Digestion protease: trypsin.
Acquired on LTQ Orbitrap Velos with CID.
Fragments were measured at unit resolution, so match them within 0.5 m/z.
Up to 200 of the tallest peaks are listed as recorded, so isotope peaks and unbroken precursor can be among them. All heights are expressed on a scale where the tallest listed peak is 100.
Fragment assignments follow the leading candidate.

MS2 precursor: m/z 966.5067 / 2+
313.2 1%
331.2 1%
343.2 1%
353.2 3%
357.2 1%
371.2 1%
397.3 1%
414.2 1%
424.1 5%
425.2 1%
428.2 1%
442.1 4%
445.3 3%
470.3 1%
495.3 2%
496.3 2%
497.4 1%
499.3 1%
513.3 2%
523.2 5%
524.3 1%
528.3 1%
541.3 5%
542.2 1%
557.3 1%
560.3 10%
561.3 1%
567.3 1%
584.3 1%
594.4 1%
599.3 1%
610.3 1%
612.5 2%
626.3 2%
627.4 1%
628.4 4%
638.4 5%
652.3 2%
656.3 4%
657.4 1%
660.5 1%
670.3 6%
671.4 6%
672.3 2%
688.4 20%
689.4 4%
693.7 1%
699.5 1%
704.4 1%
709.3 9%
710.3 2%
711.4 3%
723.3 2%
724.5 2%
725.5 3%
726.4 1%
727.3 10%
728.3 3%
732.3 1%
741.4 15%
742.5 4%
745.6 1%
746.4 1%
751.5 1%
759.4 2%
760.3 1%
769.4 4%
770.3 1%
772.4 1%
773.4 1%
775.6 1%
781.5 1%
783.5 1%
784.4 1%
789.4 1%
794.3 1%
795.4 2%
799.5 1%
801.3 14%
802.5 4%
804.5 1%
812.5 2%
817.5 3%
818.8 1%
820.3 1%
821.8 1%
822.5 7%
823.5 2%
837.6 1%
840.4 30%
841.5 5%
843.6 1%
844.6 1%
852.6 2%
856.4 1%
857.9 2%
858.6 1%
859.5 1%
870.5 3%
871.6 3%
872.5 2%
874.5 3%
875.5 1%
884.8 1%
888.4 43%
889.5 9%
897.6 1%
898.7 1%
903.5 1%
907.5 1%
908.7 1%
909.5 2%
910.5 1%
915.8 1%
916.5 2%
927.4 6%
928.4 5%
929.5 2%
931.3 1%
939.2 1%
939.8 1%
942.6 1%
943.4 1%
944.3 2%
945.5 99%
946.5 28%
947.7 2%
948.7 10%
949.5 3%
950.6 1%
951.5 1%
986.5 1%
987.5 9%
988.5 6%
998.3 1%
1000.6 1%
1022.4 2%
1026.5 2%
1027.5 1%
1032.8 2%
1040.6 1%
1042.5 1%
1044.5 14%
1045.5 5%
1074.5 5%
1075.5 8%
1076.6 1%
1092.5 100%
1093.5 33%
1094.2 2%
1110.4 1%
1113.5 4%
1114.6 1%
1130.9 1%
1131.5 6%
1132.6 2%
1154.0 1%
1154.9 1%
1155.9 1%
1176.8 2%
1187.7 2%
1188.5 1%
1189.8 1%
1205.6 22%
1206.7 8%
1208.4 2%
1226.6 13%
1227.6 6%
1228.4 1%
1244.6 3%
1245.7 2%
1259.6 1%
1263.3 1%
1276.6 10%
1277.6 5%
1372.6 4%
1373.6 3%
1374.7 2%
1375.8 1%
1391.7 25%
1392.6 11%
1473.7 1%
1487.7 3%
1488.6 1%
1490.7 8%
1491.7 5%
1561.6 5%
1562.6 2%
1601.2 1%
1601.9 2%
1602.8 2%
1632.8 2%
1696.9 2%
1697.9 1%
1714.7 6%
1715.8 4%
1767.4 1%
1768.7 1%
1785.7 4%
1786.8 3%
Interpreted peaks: 1092.5 y(10), 945.5 y(9), 888.4 y(8), 1093.5 y(10) iso1, 840.4 b(9), 946.5 y(9) iso1, 1391.7 y(13), 1205.6 y(11), 688.4 y(6), 801.3 y(7), 1044.5 b(11), 1226.6 b(13)-H2O, 1392.6 y(13) iso1, 1276.6 y(12), 727.3 b(8), 560.3 y(5), 987.5 b(10), 709.3 b(8)-H2O, 889.5 y(8) iso1, 1490.7 y(14), 1206.7 y(11) iso1, 1075.5 y(10)-NH3, 822.5 b(9)-H2O, 1714.7 b(17), 1131.5 b(12), 670.3 y(6)-H2O, 927.4 y(9)-H2O, 1227.6 b(13)-H2O iso1, 988.5 b(10) iso1, 1045.5 b(11) iso1, 424.1 b(5)-H2O, 1074.5 y(10)-H2O, 1491.7 y(14) iso1, 523.2 b(6)-H2O, 541.3 b(6), 1277.6 y(12) iso1, 841.5 b(9) iso1, 1372.6 b(14), 1715.8 b(17) iso1, 442.1 b(5), 689.4 y(6) iso1, 628.4 a(7), 802.5 y(7) iso1, 1113.5 b(12)-H2O, 656.3 b(7), 353.2 b(4)-H2O, 1487.7 b(15), 445.3 y(4), 1244.6 b(13), 728.3 b(8) iso1, 1026.5 b(11)-H2O, 513.3 a(6), 1601.9 b(16), 812.5 a(9), 1696.9 b(17)-H2O, 823.5 b(9)-H2O iso1, 1132.6 b(12) iso1, 1602.8 b(16) iso1, 1245.7 b(13) iso1, 1076.6 y(10)-NH3 iso1, 657.4 b(7) iso1, 1697.9 b(17)-H2O iso1, 1488.6 b(15) iso1, 425.2 b(5)-H2O iso1, 561.3 y(5) iso1, 1114.6 b(12)-H2O iso1, 1027.5 b(11)-H2O iso1, 524.3 b(6)-H2O iso1
Top hit: EVAAAVDAIFGSIQDNLAK
ID confidence: 0.99
Competing matches: none
Modified residues: none; Elemental formula: C85H138N22O29; Monoisotopic mass: 1931.0000 Da; Explained intensity: 75%; Backbone bonds with an ion: 13 of 18; Measured neutral mass: 1930.999 Da; Order taken from the database: E1-A5, A18-K19